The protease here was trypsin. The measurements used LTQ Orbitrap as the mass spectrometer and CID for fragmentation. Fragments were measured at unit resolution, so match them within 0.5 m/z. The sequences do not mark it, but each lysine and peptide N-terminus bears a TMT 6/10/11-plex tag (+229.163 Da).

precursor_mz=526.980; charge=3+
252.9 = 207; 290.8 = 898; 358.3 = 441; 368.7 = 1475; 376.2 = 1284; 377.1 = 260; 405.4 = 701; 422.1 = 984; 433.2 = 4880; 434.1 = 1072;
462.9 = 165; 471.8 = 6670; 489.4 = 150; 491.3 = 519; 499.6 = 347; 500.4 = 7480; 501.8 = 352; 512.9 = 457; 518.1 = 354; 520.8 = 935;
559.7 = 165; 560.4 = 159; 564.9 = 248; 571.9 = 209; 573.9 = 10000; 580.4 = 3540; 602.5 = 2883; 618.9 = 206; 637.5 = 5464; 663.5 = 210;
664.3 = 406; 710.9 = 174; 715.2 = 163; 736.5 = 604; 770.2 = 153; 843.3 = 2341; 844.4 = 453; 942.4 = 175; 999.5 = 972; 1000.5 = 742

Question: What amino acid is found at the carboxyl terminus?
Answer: It is lysine (K).

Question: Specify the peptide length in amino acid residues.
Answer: Residue count: 11.

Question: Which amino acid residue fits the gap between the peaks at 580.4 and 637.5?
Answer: Delta = 57.1; match: glycine (G) (residue mass 57.0).

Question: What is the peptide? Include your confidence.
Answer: GLSDLQVGFGK (0.99)

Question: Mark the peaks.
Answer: {"y3^2": 290.8, "y5^2": 368.7, "y1": 376.2, "y1 isotope": 377.1, "b6^2": 422.1, "y2 or y6^2": 433.2, "b7^2": 471.8, "b8-H2O^2": 491.3, "b8^2": 500.4, "b9-H2O^2": 564.9, "b9^2": 573.9, "y3": 580.4, "b10^2 or b4": 602.5, "y4": 637.5, "y5": 736.5, "b6": 843.3, "b6 isotope": 844.4, "b8": 999.5, "b8 isotope": 1000.5}

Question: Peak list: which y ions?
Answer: y1, y3, y4 and y5.

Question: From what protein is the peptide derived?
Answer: Histone-lysine N-methyltransferase NSD3 (NSD3, Q9BZ95), residues 657 to 667.

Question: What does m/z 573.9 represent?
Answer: The peak at m/z 573.9 comes from b9^2, that is, the first 9 residues (GLSDLQVGF), charge 2+.